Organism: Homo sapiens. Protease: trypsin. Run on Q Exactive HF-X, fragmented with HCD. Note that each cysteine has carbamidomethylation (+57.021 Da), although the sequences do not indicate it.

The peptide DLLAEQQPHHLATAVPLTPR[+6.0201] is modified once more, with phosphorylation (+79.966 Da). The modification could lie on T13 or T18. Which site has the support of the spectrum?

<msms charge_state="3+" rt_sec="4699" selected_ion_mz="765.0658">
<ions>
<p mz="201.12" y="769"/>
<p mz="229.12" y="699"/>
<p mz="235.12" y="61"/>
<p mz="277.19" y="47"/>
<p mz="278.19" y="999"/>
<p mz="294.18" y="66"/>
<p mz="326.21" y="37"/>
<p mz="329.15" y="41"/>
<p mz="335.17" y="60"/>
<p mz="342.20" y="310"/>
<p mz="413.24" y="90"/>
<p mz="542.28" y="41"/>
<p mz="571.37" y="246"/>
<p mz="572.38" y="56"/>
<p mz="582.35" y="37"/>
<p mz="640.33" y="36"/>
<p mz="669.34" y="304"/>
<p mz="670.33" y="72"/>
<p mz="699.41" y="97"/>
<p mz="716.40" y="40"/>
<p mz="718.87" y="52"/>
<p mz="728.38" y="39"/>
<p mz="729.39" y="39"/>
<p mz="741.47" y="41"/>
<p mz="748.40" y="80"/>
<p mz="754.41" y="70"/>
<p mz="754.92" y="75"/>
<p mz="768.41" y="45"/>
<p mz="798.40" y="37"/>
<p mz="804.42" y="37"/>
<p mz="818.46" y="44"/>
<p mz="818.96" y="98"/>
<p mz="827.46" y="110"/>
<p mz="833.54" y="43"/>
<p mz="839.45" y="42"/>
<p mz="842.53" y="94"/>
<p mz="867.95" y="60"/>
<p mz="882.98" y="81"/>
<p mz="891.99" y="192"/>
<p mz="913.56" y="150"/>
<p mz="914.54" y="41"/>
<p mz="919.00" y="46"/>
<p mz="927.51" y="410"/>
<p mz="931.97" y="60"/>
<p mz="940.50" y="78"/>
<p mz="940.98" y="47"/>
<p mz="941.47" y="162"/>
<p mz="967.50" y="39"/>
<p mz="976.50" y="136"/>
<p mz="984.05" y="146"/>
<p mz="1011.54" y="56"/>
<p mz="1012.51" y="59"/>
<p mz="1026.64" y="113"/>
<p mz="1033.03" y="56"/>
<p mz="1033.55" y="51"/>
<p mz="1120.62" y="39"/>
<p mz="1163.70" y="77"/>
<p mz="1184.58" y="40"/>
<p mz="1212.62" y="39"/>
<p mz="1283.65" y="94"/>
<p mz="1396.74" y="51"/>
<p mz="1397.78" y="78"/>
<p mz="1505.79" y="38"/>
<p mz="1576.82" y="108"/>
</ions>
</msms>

The answer is T18, corresponding to DLLAEQQPHHLATAVPLT[+79.9663]PR[+6.0201]. Agreement with y5++ at 335.17, y5 at 669.34 and y6 at 768.41 is found for T18 but not for T13.

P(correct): 0.99
Fragment matches: 278.19 is y2, 201.12 is a2, 229.12 is b2, 927.51 is y17-H3PO4++, 342.20 is b3, 669.34 is y5, 571.37 is y5-H3PO4, 891.99 is y16-H3PO4++, 913.56 is y9-H3PO4, 984.05 is y18-H3PO4++, 976.50 is y17++, 1026.64 is y10-H3PO4, 827.46 is y15-H3PO4++, 699.41 is y13-H3PO4++, 842.53 is y8-H3PO4, 413.24 is b4, 748.40 is y13++, 940.50 is y8, 1163.70 is y11-H3PO4, 235.12 is int. PH, 867.95 is y15-NH3++, 931.97 is y16-H2O++, 335.17 is y5++, 1011.54 is y9, 1033.03 is y18++, 718.87 is b13-H2O++, 940.98 is y16++, 768.41 is y6, 839.45 is y7, 542.28 is b5, 329.15 is int. AEQ, 741.47 is y7-H3PO4, 967.50 is y17-H2O++, 804.42 is b15-NH3++, 582.35 is y11-H3PO4++, 798.40 is b7